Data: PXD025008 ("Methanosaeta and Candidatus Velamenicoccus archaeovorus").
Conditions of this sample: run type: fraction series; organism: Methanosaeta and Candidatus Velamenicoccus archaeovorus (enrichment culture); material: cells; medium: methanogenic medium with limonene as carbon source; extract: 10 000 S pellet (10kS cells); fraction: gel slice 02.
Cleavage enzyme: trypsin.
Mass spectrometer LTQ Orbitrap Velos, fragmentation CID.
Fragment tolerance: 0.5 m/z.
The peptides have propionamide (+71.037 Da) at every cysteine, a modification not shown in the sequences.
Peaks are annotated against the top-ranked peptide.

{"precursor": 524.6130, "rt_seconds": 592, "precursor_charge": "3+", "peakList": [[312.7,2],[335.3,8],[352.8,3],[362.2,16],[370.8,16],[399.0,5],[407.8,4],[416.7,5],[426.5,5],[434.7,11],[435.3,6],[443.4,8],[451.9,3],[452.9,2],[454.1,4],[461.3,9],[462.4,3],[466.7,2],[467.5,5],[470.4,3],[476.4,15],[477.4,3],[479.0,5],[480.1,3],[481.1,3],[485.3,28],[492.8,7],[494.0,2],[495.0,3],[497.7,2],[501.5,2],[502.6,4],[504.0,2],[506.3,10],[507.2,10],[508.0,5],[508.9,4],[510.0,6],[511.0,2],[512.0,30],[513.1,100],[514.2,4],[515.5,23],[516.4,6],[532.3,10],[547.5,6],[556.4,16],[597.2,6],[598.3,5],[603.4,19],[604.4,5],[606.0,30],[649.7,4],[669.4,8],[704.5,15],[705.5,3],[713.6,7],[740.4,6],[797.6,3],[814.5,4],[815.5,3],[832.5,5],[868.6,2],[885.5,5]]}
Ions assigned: 362.2 [y3 +SQK]; 461.3 [y4 +V]; 532.3 [y5 +A]; 603.4 [y6 +A]; 352.8 [y7 2+ +T]; 832.5 [y8 +Q]; 669.4 [b6]; 335.3 [b6 2+]; 740.4 [b7 +A]; 370.8 [b7 2+]; 868.6 [b8 +Q]; 434.7 [b8 2+]; 485.3 [b9 2+ +T]; 556.4 [b11 2+ +AA]; 606.0 [b12 2+ +V]; 476.4 [b9-H2O 2+]; 512.0 [b10-H2O 2+]; 443.4 [y9-H2O 2+ or y4-H2O]; 704.5 [y7 or b14-H2O 2+]; 462.4 [y4 13C]; 604.4 [y6 13C]
Candidate: NRQQAAAQTAAVSQK (0.99)
Elemental formula: C63H110N24O23; Error: -0.3 ppm; Explained intensity: 47%; Cleavages seen: 7 of 14; Measured neutral mass: 1570.817 Da; Order not fixed by the main ion series: N1-A6, S13-K15